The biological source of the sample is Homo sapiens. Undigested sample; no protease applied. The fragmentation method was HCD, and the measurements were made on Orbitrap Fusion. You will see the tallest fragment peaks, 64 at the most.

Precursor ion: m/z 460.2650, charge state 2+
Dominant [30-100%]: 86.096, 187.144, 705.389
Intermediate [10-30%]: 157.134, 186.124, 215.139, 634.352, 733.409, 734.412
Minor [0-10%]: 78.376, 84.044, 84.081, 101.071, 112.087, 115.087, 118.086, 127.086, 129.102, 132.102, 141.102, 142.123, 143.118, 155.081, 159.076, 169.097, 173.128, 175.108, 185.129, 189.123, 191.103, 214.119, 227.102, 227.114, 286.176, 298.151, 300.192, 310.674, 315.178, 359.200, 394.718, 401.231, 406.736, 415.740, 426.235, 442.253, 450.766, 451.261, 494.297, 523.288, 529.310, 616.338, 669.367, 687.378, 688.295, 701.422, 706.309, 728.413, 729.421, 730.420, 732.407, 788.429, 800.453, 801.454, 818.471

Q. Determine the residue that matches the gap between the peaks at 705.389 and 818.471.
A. The interval measures 113.082 and matches leucine or isoleucine (L/I), residue mass 113.084.

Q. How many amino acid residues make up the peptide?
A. It has 9 residues.

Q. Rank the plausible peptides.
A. TLASRLSTA
Match confidence: confident, 99%

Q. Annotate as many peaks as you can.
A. 191.103 = y2, 634.352 = y6, 705.389 = y7, 818.471 = y8, 215.139 = b2, 286.176 = b3, 529.310 = b5, 729.421 = b7, 415.740 = b8^2, 616.338 = y6-H2O, 687.378 = y7-H2O, 801.454 = y8-NH3, 401.231 = y8-NH3^2, 406.736 = b8-H2O^2, 187.144 = a2, 451.261 = precursor-H2O^2, 157.134 = internal-LA-CO, 159.076 = internal-AS, 185.129 = internal-LA, 315.178 = internal-ASR, 86.096 = immonium L/I, 112.087 = immonium R-NH3